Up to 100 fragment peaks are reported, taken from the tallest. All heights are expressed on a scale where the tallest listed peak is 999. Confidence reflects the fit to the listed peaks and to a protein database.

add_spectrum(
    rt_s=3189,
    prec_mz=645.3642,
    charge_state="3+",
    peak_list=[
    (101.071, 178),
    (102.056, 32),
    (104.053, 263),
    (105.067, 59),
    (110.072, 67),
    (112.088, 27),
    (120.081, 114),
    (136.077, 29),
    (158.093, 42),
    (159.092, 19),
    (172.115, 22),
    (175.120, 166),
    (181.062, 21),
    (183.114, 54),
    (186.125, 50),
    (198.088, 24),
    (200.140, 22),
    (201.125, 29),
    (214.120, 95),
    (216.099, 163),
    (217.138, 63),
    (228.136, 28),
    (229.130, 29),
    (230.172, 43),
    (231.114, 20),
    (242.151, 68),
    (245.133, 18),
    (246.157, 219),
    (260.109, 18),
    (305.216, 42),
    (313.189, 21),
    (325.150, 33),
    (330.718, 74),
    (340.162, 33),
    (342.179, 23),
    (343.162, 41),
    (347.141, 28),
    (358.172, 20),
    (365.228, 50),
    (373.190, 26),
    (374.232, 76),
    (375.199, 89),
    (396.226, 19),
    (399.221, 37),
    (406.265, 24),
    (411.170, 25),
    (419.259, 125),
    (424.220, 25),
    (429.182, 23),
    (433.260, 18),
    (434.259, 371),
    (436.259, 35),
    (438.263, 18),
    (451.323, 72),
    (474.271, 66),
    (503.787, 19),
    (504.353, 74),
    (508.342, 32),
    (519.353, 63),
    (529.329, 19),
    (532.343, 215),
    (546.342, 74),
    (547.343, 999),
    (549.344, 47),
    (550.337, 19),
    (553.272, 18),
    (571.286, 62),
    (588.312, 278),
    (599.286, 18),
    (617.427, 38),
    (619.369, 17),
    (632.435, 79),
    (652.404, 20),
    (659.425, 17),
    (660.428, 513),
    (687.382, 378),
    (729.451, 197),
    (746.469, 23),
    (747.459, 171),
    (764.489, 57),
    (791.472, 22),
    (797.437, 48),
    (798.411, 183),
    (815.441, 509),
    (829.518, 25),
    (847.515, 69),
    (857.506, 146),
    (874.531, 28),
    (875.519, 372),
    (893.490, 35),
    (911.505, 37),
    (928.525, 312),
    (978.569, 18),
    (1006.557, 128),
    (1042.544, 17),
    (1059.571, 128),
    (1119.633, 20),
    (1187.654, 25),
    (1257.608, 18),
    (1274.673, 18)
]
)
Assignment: (tmtpro)-ELISQMLQVNVEAR
Confidence: 99%
Molecular formula: C77[13C]7H145N21[15N]2O26S | Precursor error: +4.1 ppm | Bonds covered: 13 of 13 | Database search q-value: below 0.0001 | Protein: Serine/threonine-protein kinase DCLK2 (Dclk2, Q6PGN3) | Protein positions: 625-638 | Neutral mass: 1933.071 Da
Fragment assignments: imm. Q 101.071 | imm. E 102.056 | imm. M 104.053 | imm. R-NH3 112.088 | y1-NH3 158.093 | y1 175.120 | int IS-H2O 183.114 | int VN-CO 186.125 | int SQ-H2O 198.088 | int QV-CO 200.140 | int IS 201.125 | int VN 214.120 | int SQ 216.099 | int ML-CO 217.138 | int QV 228.136 | y2-NH3 229.130 | int LQ 242.151 | int ML 245.133 | y2 246.157 | int QM 260.109 | tag ion 305.216 | int VNV 313.189 | int NVE-H2O 325.150 | int QVN 342.179 | int NVE 343.162 | int SQM 347.141 | y3-NH3 358.172 | int QML 373.190 | y3 375.199 | y7-H2O^2 399.221 | a1 406.265 | b1 434.259 | y4 474.271 | a2 519.353 | b2-H2O 529.329 | b2 547.343 | y5-NH3 571.286 | y5 588.312 | a3 632.435 | b3 660.428 | y6 687.382 | b4-H2O 729.451 | b4 747.459 | y7-H2O 797.437 | y7-NH3 798.411 | y7 815.441 | b5-H2O 857.506 | b5 875.519 | y8-NH3 911.505 | y8 928.525 | a6 978.569 | b6 1006.557 | y9-NH3 1042.544 | y9 1059.571

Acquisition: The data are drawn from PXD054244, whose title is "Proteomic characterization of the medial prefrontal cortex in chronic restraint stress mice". Sample organism: Mus musculus. Proteins were digested with trypsin. Instrument for these spectra: Orbitrap Fusion Lumos.